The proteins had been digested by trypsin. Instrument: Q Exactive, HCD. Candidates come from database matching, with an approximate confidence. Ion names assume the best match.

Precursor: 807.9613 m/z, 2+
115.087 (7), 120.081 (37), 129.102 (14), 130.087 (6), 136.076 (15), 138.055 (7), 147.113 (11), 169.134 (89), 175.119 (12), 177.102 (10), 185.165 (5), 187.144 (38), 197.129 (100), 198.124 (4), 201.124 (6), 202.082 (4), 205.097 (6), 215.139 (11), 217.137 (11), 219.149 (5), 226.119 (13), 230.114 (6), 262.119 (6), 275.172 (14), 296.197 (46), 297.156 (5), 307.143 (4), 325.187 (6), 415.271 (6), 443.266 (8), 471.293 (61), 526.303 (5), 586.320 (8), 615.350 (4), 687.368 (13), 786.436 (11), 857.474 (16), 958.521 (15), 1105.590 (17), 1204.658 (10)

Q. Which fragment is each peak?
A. y1 +K (147.113); y3 +GA (275.172); y5 +PV (471.293); y6 +D (586.320); y7 +T (687.368); y8 +V (786.436); y9 +A (857.474); y10 +T (958.521); y11 +F (1105.590); y12 +V (1204.658); b2 +TI (215.139); y1-H2O (129.102); y1-NH3 (130.087); y2-NH3 (201.124); b2-H2O (197.129); a2 (187.144); int(PVV) (296.197); int(PVGA) (325.187); int(PVVF) (443.266); int(PVVFTA) (615.350); imm. F (120.081)

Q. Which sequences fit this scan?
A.
1. TIPVVFTAVTDPVGAK | 99%